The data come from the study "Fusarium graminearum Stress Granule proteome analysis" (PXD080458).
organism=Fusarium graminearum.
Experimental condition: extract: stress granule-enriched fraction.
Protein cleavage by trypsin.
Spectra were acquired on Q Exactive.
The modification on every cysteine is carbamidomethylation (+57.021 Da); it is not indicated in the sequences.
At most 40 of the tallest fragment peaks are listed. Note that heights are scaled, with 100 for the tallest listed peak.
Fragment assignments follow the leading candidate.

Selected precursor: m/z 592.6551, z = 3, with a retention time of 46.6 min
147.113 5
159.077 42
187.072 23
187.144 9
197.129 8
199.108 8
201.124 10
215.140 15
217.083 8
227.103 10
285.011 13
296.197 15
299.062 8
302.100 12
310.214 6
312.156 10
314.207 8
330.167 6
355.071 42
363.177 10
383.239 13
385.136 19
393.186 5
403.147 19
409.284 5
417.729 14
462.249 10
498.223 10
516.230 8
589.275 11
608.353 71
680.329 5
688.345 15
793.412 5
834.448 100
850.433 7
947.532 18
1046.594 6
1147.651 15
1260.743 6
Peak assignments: y7 = 834.448, y5 = 608.353, a2 = 159.077, b2 = 187.072, b4-H2O = 385.136, b4 = 403.147, y8 = 947.532, int(PEPQHV) = 688.345, int(ITV-H2O) = 296.197, int(TI) = 215.140, y10 = 1147.651, y7(2+) = 417.729, y3 = 383.239, b3 = 302.100, int(PEPQH) = 589.275, int(TV) = 201.124, int(PQHV) = 462.249, int(DTI-H2O) = 312.156, b5-H2O = 498.223, int(PE) = 227.103, int(PQH) = 363.177, int(TI-CO) = 187.144, b5 = 516.230, int(TI-H2O) = 197.129, int(DT) = 217.083, int(PE-CO) = 199.108, int(ITV) = 314.207, int(DTI) = 330.167, y9 = 1046.594, y11 = 1260.743, int(VLP) = 310.214, y1 = 147.113
Peptide candidates: {"DADTIITVLPEPQHVK": "very strong"}
Mods: none; Mass error: -1.7 ppm; Bond coverage: 11 of 15; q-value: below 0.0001; Protein's organism: Gibberella zeae; Neutral mass: 1774.943 Da